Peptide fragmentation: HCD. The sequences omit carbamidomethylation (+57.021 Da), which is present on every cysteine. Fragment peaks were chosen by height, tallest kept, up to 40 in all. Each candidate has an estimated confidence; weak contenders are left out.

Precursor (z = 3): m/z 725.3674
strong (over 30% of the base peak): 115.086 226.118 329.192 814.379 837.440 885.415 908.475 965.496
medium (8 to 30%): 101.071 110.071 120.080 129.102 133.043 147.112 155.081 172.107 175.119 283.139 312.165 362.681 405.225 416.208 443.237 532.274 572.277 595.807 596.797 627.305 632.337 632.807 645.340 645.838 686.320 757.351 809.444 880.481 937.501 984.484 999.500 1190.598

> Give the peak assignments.
* 175.119 = y1 +R
* 329.192 = y3 +PG
* 443.237 = y4 +N
* 572.277 = y5 +E
* 686.320 = y6 +N
* 757.351 = y7 +A
* 814.379 = y8 +G
* 885.415 = y9 +A
* 984.484 = y10 +V
* 416.208 = b3 +CVR
* 627.305 = b6 +PGG
* 362.681 = b7 2+ +P
* 837.440 = b8 +I
* 908.475 = b9 +A
* 965.496 = b10 +G
* 1190.598 = b12 +PQ
* 595.807 = b12 2+
* 645.340 = b13 2+ +V
* 312.165 = y3-NH3
* 133.043 = a1
* 809.444 = a8
* 880.481 = a9
* 937.501 = a10
* 155.081 = PG internal
* 226.118 = PQ internal
* 283.139 = GPQ internal
* 101.071 = imm. Q
* 645.838 = b13 2+ iso1

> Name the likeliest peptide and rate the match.
CVRPGGPIAGPQVAGANENPGR
Estimated probability: 0.99

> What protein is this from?
Protein KTI12 homolog (KTI12, Q96EK9), residues 107 to 128.